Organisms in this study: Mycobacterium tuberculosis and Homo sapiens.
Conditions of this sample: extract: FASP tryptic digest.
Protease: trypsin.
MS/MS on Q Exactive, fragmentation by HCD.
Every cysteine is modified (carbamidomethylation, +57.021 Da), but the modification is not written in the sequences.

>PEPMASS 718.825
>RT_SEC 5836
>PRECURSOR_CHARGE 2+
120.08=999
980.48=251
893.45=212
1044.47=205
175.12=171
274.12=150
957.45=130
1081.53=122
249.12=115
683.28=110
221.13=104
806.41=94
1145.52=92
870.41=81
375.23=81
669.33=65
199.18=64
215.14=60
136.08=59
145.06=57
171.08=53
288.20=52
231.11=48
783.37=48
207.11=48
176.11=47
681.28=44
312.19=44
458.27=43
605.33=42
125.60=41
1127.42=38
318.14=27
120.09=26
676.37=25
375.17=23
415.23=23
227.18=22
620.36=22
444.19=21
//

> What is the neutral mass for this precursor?
Computed: 1435.635 Da. Method: (m/z − 1.00728) × 2.

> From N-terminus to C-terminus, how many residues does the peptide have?
Its length is 13 residues.

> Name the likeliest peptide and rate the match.
GSFTSSSNFM(ox)SIR
Confidence in the match: almost certain

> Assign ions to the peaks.
y1 at 175.12, y2 at 288.20, y3 at 375.23, y5 at 669.33, y6 at 783.37, y7 at 870.41, y8 at 957.45, y9 at 1044.47, y10 at 1145.52, b2 at 145.06, y4-64 at 458.27, y7-64 at 806.41, y8-64 at 893.45, y9-64 at 980.48, y10-64 at 1081.53, b3-18 at 274.12, b4-18 at 375.17, internal FT-28 at 221.13, internal FT-18 at 231.11, internal FT at 249.12, immonium F at 120.08